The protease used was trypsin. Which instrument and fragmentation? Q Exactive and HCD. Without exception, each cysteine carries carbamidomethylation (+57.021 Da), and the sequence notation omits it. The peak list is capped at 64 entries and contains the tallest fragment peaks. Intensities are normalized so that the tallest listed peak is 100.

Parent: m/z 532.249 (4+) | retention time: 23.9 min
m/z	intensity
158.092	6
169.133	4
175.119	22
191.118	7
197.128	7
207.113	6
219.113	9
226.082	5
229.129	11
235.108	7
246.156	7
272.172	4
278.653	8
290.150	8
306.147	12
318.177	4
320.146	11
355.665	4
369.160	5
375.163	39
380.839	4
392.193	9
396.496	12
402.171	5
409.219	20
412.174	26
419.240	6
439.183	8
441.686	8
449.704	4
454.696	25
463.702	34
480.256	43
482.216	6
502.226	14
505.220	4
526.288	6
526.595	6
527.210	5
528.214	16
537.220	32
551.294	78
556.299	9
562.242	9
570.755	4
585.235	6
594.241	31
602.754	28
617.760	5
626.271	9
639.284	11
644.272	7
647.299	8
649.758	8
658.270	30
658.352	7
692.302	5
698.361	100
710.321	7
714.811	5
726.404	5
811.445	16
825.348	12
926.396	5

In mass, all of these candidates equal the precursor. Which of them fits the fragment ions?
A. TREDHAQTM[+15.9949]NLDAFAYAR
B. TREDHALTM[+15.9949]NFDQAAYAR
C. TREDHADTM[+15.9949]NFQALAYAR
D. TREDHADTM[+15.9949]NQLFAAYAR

The peptide is TREDHADTM[+15.9949]NQLFAAYAR (D). Matched b and y ion counts: 11 for A, 10 for B, 15 for C and 21 for D.

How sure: high
Peak assignments: 158.092 -> y1-NH3; 175.119 -> y1; 191.118 -> int FA-CO; 207.113 -> int AY-CO; 219.113 -> int FA; 229.129 -> y2-NH3; 235.108 -> int AY; 246.156 -> y2; 290.150 -> int FAA; 306.147 -> int AAY; 320.146 -> b5++; 355.665 -> b6++; 392.193 -> y3-NH3; 396.496 -> b10+++; 409.219 -> y3; 439.183 -> b11+++; 454.696 -> b8-H2O++; 463.702 -> b8++; 480.256 -> y4; 502.226 -> b4; 528.214 -> b9-H2O++; 537.220 -> b9++; 551.294 -> y5; 585.235 -> b10-H2O++; 594.241 -> b10++; 639.284 -> b5; 649.758 -> b11-NH3++; 658.270 -> b11++; 698.361 -> y6; 710.321 -> b6; 714.811 -> b12++; 811.445 -> y7; 825.348 -> b7; 926.396 -> b8